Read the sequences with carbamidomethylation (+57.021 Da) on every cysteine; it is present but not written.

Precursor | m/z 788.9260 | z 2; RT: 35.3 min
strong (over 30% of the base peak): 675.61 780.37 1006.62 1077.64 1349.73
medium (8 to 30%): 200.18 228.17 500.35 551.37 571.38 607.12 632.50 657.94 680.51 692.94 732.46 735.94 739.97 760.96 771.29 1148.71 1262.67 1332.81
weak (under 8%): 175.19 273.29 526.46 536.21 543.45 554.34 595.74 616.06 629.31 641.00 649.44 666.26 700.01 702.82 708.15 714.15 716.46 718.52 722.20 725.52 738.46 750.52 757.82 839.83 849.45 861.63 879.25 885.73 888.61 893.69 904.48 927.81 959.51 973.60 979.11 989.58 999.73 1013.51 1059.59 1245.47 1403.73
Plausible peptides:
1) NISNAAPTKETFKR: very high, 99%
Molecular formula: C68H113N21O22; Calculated monoisotopic mass: 1575.8369 Da; Precursor error: +0.3 ppm; Intensity explained: 59%; Cleavages seen: 8 of 13; Protein: Muscle-restricted coiled-coil protein (CAVIN4, A0A6J0TWU3); Position in protein: 247-260; Species: Pogona vitticeps; Precursor neutral mass: 1575.837 Da
Fragment matches: 1006.62 y8, 1349.73 y12, 675.61 y12++, 780.37 precursor-H2O++, 1077.64 y9, 1262.67 y11, 1148.71 y10, 200.18 a2, 500.35 b5, 228.17 b2, 571.38 b6, 680.51 y5, 692.94 b13-H2O++, 1332.81 y12-NH3, 551.37 y4, 989.58 y8-NH3, 554.34 b6-NH3, 175.19 y1, 543.45 a6, 1059.59 y9-H2O

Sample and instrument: The sample material stems from Pogona vitticeps. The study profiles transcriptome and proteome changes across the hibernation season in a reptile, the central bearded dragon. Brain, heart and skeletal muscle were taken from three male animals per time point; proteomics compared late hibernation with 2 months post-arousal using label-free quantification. Enzyme: trypsin. Instrument used: Orbitrap Fusion Lumos. Fragment m/z values are accurate only to about 0.5.